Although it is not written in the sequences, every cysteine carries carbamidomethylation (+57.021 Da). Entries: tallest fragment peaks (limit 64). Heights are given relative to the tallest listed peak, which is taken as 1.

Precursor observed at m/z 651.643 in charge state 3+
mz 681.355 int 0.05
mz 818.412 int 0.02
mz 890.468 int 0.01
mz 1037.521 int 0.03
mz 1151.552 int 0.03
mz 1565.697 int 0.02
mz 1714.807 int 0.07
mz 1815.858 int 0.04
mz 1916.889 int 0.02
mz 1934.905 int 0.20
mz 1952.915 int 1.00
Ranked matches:
  HTTSIFDDFAHYEK[+86.0368]R: unlikely
Measured neutral mass: 1951.907 Da
Fragment annotation: y4 at 681.355; y5 at 818.412; y8 at 1151.552; y13 at 1714.807; y14 at 1815.858; p at 1952.915

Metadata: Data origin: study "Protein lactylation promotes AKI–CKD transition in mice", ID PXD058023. The origin of the sample is Mus musculus. Conditions of this sample: material: kidney. The peptides result from digestion with trypsin. The mass spectrometer was timsTOF Pro. Charge deconvolution was applied to those fragments whose charge was readable.